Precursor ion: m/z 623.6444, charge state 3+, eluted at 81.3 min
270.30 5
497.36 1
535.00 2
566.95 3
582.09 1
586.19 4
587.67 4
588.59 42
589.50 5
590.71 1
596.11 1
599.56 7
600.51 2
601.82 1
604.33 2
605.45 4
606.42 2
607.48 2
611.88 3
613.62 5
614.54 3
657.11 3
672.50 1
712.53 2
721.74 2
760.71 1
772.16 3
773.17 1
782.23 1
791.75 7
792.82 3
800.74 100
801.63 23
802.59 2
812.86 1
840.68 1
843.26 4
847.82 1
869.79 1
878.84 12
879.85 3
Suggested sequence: [Formyl]-LKGTEDEVEKYSESVK
Reliability: more likely than not
Lower-ranked matches: LK[Formyl]GTEDEVEKYSESVK [less likely]
Protein: Tropomyosin beta chain (TPM2, P07951) | Position in protein: 50-65 | Protein's organism: Homo sapiens | Observed mass: 1867.911 Da
Peak annotations under the best match:
y6: 712.53
y10^2+: 599.56
y11^2+: 657.11
y13^2+: 772.16
y14^2+: 800.74
b2: 270.30

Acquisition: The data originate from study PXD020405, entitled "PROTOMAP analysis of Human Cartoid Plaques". Organism(s): Homo sapiens. Experimental condition: material: carotid atherosclerotic plaque tissue; clinical group: carotid atherosclerosis; method: SDS-PAGE in-gel tryptic digest, label-free LC-MS/MS; fraction: gel band 14. Digestion was done with trypsin. Fragmentation by CID. Low-resolution MS/MS; allow 0.5 m/z on fragment masses.